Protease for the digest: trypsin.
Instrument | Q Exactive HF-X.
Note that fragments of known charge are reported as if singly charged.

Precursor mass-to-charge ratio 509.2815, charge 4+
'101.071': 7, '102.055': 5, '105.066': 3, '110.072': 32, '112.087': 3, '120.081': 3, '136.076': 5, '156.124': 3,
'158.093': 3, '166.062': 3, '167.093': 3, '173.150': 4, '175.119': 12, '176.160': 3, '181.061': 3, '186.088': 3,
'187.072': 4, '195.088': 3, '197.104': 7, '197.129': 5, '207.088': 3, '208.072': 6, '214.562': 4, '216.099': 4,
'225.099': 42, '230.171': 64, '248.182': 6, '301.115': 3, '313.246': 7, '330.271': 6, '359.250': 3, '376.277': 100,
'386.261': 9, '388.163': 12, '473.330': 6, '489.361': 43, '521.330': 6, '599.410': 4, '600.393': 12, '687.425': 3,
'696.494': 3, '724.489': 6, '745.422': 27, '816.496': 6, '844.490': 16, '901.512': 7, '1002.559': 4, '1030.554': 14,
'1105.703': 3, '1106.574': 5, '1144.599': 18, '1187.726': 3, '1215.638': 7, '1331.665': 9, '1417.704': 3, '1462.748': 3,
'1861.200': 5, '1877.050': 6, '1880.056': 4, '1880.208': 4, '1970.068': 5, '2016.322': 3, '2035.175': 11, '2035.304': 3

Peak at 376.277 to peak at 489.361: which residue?
The gap amounts to 113.084; the matching residue is leucine or isoleucine (L/I) at residue mass 113.084.

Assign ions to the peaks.
376.277 -> y1, 489.361 -> y2, 225.099 -> b2, 388.163 -> b3, 745.422 -> b4, 844.490 -> b5, 901.512 -> b6, 1030.554 -> b7, 1144.599 -> b8, 1215.638 -> b9, 1417.704 -> b11, 359.250 -> y1-NH3, 599.410 -> y3-H2O, 600.393 -> y3-NH3, 687.425 -> y4-NH3, 207.088 -> b2-H2O, 197.104 -> a2, 816.496 -> a5, 1002.559 -> a7, 158.093 -> internal NA-CO, 186.088 -> internal NA, 187.072 -> internal GE, 216.099 -> internal SQ, 301.115 -> internal GEN, 521.330 -> internal YK[+229.1629], 101.071 -> imm(Q), 102.055 -> imm(E), 110.072 -> imm(H), 136.076 -> imm(Y), 230.171 -> cleaved tag

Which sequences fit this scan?
SHYK[+229.1629]VGENADSQIK[+229.1629] (prob. 99%)

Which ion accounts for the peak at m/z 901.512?
m/z 901.512 is labelled b6, which refers to the first 6 residues (SHYKVG), charge 1+.

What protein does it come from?
Histone H1.0 (H1-0, P07305), residues 56 to 69.

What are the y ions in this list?
y1 and y2.